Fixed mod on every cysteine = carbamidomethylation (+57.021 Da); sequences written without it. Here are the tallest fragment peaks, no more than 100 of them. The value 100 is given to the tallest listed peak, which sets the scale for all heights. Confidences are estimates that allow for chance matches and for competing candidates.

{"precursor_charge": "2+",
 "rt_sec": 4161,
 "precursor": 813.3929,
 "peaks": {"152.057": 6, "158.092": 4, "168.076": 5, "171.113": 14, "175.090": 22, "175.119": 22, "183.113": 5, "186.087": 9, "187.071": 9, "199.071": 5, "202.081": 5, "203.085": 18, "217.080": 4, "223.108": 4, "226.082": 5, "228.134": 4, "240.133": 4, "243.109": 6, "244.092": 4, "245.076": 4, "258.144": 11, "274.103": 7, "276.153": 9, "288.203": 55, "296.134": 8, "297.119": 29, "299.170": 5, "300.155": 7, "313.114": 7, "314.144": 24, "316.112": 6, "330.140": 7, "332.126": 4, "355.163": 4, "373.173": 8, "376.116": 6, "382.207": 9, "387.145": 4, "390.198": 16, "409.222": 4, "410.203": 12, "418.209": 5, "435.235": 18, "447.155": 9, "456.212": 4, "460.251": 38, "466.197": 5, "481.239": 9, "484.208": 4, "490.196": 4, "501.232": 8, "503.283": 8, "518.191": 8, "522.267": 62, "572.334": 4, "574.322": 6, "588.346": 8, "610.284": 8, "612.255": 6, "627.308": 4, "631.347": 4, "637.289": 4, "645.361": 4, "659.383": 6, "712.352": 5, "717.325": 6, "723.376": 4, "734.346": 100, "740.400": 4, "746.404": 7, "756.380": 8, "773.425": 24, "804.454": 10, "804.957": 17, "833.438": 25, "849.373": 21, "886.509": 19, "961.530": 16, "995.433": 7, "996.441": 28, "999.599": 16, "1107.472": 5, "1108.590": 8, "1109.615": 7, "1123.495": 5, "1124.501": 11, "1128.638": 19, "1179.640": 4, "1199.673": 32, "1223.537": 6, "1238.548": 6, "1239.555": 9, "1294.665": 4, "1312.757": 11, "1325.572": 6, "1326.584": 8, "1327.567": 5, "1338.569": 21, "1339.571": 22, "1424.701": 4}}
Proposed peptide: AMEDAFKSTAALNEK - 99%
Calculated mass: 1624.7767 Da
Mass error: -3.3 ppm
Cleavages seen: 12 of 14
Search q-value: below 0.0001
Protein match: Phasin, PhaP (phaP, Q5LTW7)
Taxon: Ruegeria pomeroyi
Precursor neutral mass: 1624.771 Da
Order taken from the database: A1-M2, E14-K15
Peak labels: 276.153 y2 | 390.198 y3 | 503.283 y4 | 574.322 y5 | 645.361 y6 | 746.404 y7 | 833.438 y8 | 961.530 y9 | 1108.590 y10 | 1179.640 y11 | 1294.665 y12 | 712.352 y13++ | 203.085 b2 | 332.126 b3 | 447.155 b4 | 518.191 b5 | 1123.495 b11 | 258.144 y2-H2O | 373.173 y3-NH3 | 610.284 b12-NH3++ | 175.090 a2 | 490.196 a5
Apparently also in the isolation window: LGESNQFDPDSPYR (2+, m/z 812.86): 171.113 b2 | 175.119 y1 | 300.155 b3 | 435.235 y3 | 501.232 b5 | 522.267 y4 | 637.289 y5 | 734.346 y6 | 849.373 y7 | 996.441 y8 | 1124.501 y9 | 1238.548 y10 | 1325.572 y11

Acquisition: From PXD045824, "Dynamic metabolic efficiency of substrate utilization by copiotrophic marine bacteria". The study covers Alteromonas macleodii and Ruegeria pomeroyi DSS-3. Sample details: strain: DSS-3; material: cells; medium: glucose + acetate. Digestion enzyme: trypsin. The spectra were recorded on Orbitrap Fusion.